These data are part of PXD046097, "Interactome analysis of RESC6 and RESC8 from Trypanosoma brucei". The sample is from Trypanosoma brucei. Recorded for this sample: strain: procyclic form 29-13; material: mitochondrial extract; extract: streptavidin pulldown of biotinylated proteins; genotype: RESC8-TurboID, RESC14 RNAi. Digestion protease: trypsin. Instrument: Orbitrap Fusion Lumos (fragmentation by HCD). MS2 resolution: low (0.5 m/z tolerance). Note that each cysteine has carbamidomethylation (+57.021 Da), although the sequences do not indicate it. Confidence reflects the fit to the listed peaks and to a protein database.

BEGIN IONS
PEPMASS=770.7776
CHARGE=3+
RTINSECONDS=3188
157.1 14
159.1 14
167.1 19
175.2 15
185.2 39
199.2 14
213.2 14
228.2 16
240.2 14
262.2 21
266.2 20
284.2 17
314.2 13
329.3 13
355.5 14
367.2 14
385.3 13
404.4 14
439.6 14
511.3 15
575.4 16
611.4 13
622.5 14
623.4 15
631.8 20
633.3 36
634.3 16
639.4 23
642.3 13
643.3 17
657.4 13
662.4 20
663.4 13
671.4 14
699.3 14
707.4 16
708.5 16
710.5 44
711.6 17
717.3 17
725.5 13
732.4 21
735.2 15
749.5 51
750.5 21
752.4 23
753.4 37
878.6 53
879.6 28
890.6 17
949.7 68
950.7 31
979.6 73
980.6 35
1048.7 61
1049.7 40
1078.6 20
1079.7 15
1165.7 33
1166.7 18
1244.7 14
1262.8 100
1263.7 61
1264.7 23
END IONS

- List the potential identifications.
  1. KGVLLQAPAAVPSVTESSSLISR	0.99

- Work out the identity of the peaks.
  {"y12": 1262.8, "y9": 979.6, "b10": 949.7, "y12 iso1": 1263.7, "b11": 1048.7, "b9 or y8": 878.6, "y7": 749.5, "b7": 710.5, "b11 iso1": 1049.7, "y9 iso1": 980.6, "y11": 1165.7, "b10 iso1": 950.7, "y15++": 752.4, "b6": 639.4, "y7 iso1": 750.5, "y2": 262.2, "y6": 662.4, "y10": 1078.6, "y12++": 631.8, "y11 iso1": 1166.7, "b15++ or y14++": 717.3, "b7 iso1": 711.6, "y5": 575.4, "y1": 175.2, "y10 iso1": 1079.7, "b5": 511.3, "y1-H2O": 157.1, "y12-H2O": 1244.7, "b8++": 404.4}

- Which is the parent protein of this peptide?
  Uncharacterized protein (Tb10.61.0680, Q387U8), residues 196 to 218.

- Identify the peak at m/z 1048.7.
  m/z 1048.7 is identified as b11, representing the first 11 residues (KGVLLQAPAAV), charge 1+.

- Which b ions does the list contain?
  b5, b6, b7, b8, b10 and b11.